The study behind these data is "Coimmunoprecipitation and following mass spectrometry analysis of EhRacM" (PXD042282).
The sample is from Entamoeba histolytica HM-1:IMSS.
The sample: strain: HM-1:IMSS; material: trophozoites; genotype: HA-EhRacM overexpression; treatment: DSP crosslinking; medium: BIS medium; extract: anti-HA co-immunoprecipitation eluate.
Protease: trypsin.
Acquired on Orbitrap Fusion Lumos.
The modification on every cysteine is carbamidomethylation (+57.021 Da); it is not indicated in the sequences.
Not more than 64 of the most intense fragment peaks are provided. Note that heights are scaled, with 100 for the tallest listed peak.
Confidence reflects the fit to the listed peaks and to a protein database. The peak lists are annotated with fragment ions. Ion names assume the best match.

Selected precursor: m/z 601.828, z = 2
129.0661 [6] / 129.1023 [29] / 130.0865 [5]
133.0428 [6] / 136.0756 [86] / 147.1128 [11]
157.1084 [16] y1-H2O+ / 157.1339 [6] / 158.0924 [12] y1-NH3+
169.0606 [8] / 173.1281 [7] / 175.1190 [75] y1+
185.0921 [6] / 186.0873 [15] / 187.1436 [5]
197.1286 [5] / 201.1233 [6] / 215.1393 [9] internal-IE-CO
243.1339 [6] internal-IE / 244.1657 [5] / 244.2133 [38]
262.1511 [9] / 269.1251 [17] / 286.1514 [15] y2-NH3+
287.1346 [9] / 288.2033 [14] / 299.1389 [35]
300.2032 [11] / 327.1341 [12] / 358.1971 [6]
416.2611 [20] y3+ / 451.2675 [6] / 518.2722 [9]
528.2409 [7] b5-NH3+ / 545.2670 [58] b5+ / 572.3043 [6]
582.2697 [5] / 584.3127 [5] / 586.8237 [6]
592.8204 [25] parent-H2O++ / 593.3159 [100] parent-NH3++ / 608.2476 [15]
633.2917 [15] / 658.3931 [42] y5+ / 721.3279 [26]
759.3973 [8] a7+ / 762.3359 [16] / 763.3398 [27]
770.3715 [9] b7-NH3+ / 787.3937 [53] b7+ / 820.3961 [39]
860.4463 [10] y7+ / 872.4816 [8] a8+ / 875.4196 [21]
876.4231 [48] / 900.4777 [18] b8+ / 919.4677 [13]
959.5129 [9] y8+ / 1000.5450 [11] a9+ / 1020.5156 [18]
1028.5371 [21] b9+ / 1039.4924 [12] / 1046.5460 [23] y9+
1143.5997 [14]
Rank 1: RSVSDIEIQR
Probability correct: 0.99
Other candidates: none
PTMs: none
Chemical formula: C49H87N17O18
Calculated mass: 1201.6415 Da
Bonds covered: 7 of 9
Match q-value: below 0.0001
Source protein: Cdc48-like protein, putative (EHI_176970, C4LY22)
Location: 743-752
Organism: Entamoeba histolytica
Residues whose order the peaks leave open: S4-D5, I6-E7